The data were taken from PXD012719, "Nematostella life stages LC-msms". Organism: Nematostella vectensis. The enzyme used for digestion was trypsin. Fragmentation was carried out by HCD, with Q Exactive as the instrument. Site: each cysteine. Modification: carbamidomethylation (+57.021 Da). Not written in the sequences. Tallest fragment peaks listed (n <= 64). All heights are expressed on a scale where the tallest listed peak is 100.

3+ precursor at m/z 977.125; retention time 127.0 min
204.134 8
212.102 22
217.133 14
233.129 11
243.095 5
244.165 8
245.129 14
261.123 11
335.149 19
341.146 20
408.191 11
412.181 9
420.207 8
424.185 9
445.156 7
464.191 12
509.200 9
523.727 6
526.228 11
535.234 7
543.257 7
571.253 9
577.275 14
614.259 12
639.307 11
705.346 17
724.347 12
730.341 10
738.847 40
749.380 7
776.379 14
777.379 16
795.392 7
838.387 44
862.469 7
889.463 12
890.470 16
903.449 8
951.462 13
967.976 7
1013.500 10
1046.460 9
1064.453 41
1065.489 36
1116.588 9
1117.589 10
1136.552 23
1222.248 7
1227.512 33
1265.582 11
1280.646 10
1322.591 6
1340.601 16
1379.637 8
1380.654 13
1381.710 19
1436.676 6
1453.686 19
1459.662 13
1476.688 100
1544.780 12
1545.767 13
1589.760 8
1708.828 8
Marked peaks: y2 +CR at 335.149, y3 +E at 464.191, y4 +L at 577.275, y5 +F at 724.347, y6 +N at 838.387, y7 +I at 951.462, y9 +AN at 1136.552, y10 +E at 1265.582, y11 +N at 1379.637, y12 +P at 1476.688, y12++ at 738.847, y13 +I at 1589.760, y13++ at 795.392, b2 +(ac)-AE at 243.095, b4 +SD at 445.156, b9 at 1064.453, b10 +Y at 1227.512, b10++ at 614.259, b11 +I at 1340.601, b12 +I at 1453.686, y12-NH3 at 1459.662, y12-NH3++ at 730.341, b9-H2O++ at 523.727, b11-H2O at 1322.591, b12-NH3 at 1436.676, int. PN at 212.102, int. PNE at 341.146, int. PNEA at 412.181, int. PNEAN at 526.228, int. PNEANI at 639.307
Best match: (ac)-AESDFDKTQYIIPNEANINFLECR - confident, 99%
PTMs: acetylation on the N-terminus
Share of listed intensity explained: 59%
Backbone bonds with an ion: 15 of 23
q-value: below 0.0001
Species: Nematostella vectensis
Residues the ladder does not order: A1-E2, S3-D4, F5-Q9, A16-N17, C23-R24